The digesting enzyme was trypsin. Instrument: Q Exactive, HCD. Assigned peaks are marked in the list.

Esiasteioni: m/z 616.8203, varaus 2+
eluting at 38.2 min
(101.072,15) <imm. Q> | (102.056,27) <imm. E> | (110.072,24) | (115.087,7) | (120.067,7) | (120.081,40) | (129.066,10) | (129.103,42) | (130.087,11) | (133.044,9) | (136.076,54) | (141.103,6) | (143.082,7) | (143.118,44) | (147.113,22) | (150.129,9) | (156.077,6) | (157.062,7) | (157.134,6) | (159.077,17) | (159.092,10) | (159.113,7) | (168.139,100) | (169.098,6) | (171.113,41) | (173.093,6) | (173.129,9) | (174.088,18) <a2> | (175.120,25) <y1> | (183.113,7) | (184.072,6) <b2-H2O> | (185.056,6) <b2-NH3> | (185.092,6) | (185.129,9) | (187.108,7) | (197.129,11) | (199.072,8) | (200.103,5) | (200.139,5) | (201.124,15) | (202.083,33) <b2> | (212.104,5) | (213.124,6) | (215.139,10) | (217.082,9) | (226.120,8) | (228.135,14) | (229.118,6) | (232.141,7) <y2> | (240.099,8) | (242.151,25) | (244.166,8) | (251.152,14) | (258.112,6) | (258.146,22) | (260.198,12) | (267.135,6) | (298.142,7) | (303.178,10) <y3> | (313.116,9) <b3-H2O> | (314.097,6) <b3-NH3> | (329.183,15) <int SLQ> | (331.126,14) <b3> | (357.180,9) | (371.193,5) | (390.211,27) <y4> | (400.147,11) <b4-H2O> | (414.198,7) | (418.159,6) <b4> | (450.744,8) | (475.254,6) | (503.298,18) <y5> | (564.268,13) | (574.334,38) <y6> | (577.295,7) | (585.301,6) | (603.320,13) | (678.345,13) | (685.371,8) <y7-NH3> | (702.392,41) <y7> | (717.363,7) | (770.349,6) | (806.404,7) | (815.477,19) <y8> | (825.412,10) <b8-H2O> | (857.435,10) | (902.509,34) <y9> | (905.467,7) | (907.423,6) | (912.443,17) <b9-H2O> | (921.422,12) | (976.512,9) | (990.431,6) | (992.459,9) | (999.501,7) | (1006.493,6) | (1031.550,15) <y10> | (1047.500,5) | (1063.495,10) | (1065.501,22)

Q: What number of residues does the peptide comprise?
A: It has 12 residues.

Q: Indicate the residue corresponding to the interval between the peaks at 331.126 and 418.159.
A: The two peaks differ by 87.033; this matches serine (S), residue mass 87.032.

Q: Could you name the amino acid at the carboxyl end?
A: Arginine (R)

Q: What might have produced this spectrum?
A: NSESLQALSAGR, probability 0.99

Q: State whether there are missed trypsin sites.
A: No missed sites.

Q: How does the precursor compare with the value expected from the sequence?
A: By calculation the m/z is 616.8151, which means an error of +8.4 ppm.

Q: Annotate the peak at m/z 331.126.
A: The peak at m/z 331.126 is assigned to b3, which represents the first 3 residues (NSE), charge 1+.